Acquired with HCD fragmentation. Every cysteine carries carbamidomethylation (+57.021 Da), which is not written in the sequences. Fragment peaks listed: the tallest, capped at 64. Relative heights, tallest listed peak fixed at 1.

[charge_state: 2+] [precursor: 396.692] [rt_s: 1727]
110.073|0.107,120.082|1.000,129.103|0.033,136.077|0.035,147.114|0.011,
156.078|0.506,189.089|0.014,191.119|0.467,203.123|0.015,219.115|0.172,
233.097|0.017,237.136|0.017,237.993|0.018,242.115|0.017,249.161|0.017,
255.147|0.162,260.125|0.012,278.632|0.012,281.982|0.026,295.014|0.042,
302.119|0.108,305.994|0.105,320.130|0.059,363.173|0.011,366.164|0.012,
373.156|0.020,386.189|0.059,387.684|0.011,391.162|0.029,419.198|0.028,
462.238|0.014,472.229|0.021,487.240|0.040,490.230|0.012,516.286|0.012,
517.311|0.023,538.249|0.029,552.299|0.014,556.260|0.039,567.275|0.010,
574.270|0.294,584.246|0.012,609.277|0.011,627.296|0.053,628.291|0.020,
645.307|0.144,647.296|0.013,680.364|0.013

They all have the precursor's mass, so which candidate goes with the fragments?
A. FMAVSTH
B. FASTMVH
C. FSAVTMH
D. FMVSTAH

Answer: B (FASTMVH). The counts of b and y ions that match are 2 for A, 7 for B, 3 for C and 2 for D.

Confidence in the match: confident, 99%
Fragment annotation: 156.078 -> y1; 255.147 -> y2; 386.189 -> y3; 487.240 -> y4; 574.270 -> y5; 645.307 -> y6; 219.115 -> b2; 237.136 -> y2-H2O; 556.260 -> y5-H2O; 278.632 -> y5-H2O^2+; 627.296 -> y6-H2O; 191.119 -> a2; 387.684 -> parent-H2O^2+; 189.089 -> int ST; 233.097 -> int TM; 242.115 -> int AST-H2O; 260.125 -> int AST; 302.119 -> int STM-H2O; 320.130 -> int STM; 419.198 -> int STMV; 110.073 -> imm(H); 120.082 -> imm(F)